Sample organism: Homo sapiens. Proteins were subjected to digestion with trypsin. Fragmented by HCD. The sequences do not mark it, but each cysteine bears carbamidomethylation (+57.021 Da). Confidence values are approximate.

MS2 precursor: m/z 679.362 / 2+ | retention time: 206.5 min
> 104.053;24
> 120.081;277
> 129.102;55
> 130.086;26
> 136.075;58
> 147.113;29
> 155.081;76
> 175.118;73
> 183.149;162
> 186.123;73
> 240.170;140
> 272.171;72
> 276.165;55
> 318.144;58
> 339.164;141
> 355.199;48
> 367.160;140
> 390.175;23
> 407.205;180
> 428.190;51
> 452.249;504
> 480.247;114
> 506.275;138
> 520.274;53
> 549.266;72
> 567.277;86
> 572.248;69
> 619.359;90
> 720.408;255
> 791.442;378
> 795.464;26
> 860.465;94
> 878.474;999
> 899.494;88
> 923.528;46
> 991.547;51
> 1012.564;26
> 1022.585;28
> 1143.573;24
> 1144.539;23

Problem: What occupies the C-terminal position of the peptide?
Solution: Arginine, R.

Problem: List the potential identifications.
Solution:
1. (-17.03)-QTGPISATLVMTR [0.99]

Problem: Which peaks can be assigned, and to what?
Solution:
878.474 y8
452.249 a5
791.442 y7
720.408 y6
407.205 y3
339.164 a4
367.160 b4
506.275 y4
480.247 b5
860.465 y8-H2O
619.359 y5
567.277 b6
155.081 int GP
175.118 y1
549.266 b6-H2O
276.165 y2
355.199 int GPIS
104.053 immonium M